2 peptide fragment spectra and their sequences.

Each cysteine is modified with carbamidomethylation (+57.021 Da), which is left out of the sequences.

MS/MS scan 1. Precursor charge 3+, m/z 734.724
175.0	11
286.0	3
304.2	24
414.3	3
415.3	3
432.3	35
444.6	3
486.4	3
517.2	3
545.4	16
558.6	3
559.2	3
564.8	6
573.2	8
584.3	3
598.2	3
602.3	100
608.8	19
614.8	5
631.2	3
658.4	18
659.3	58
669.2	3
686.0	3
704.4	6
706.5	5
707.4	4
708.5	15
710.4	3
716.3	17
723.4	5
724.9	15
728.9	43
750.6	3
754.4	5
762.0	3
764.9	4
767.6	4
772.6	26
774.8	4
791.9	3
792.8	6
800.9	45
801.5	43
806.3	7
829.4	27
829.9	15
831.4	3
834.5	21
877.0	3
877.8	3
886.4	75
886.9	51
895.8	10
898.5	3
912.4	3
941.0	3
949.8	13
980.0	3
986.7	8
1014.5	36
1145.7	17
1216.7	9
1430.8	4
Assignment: MPSAVGYQPTLAVDLGGLQER [99%]
Assigned peaks: 175.0 is y1; 304.2 is y2; 414.3 is y3-H2O; 432.3 is y3; 486.4 is b5; 545.4 is y4; 573.2 is b11++; 584.3 is y5-H2O; 602.3 is y5; 608.8 is b12++; 658.4 is b13++; 659.3 is y6; 706.5 is b7; 716.3 is b14++; 728.9 is p-H2O+++; 754.4 is y7-H2O; 772.6 is y7 or b15++; 791.9 is b16-H2O++; 800.9 is b16++; 829.4 is b17++; 834.5 is b8; 877.0 is b18-H2O++; 886.4 is b18++; 941.0 is b19-H2O++; 986.7 is y9; 1014.5 is b20++; 1145.7 is b11; 1216.7 is b12; 1430.8 is b14

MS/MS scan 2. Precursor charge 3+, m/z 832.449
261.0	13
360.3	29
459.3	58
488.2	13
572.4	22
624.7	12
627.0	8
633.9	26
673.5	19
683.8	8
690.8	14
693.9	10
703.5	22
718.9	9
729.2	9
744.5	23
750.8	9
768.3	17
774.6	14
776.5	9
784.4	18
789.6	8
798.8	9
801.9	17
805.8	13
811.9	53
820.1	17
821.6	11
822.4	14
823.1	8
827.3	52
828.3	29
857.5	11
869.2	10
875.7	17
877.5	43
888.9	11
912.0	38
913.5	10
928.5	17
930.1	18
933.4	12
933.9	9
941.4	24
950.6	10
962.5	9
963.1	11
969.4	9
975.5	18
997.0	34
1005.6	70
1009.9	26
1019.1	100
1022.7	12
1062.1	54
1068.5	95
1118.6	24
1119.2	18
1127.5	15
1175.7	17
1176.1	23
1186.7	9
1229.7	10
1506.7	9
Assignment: MGKPLVIIAEDVDGEALATLVVNK [90%]
Assigned peaks: 261.0 is y2; 360.3 is y3; 459.3 is y4; 572.4 is y5; 633.9 is b12++; 673.5 is y6; 744.5 is y7; 784.4 is b15++; 820.1 is b16++; 822.4 is y16++; 857.5 is y8; 912.0 is b18++; 928.5 is y9; 962.5 is b19++; 1019.1 is b20++; 1068.5 is b21++; 1118.6 is b22++; 1229.7 is y12

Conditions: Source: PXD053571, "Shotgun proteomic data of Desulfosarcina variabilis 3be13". Organism: Desulfosarcina variabilis str. Montpellier. Sample conditions: strain: 3be13; material: cell pellet. Proteolysis was carried out with trypsin. Measured on Bruker Daltonics amaZon series. MS2 resolution: low (0.5 m/z tolerance).